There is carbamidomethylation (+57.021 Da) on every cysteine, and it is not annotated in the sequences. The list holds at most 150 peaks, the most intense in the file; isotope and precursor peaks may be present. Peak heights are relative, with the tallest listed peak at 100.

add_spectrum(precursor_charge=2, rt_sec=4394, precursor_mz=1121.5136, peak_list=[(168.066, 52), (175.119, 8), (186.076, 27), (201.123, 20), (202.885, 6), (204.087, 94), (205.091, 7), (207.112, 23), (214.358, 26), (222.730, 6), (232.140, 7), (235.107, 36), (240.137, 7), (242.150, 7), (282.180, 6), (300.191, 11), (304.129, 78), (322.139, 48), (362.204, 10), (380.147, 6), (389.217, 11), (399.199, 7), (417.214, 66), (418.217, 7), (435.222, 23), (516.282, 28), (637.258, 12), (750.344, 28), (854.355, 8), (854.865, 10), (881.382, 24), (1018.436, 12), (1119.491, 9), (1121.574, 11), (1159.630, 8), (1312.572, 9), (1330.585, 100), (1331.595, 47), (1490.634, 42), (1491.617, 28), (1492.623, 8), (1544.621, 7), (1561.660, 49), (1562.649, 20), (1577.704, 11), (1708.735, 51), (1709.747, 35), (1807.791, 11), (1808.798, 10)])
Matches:
* SFSLVFACPNTHMLCDNTK 99%
Modified residues: only the fixed ones; Formula: C96H148N26O30S3; Calculated mass: 2241.0017 Da; Share of listed intensity explained: 69%; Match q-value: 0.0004; Source protein: Uncharacterized protein (DPMN_059662, A0A9D4HGV9); Precursor neutral mass: 2241.013 Da; Order not fixed by the main ion series: S1-F2, P9-N10, C15-D16, N17-K19
Fragment assignments:
* 201.12 = internal SL
* 207.11 = a2
* 235.11 = b2
* 282.18 = internal SLV-H2O
* 300.19 = internal SLV
* 304.13 = b3-H2O
* 322.14 = b3
* 362.20 = y3
* 417.21 = b4-H2O
* 418.22 = b4-H2O 13C
* 435.22 = b4
* 516.28 = b5-H2O
* 637.26 = y5
* 750.34 = y6
* 854.87 = y14^2
* 881.38 = y7
* 1018.44 = y8
* 1119.49 = y9
* 1312.57 = y11-H2O
* 1330.59 = y11
* 1331.60 = y11 13C
* 1490.63 = y12
* 1544.62 = y13-NH3
* 1561.66 = y13
* 1708.74 = y14
* 1709.75 = y14 13C
* 1807.79 = y15
* 1808.80 = y15 13C

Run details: Sample: Dreissena polymorpha. Digestion was done with trypsin. MS used: Q Exactive HF.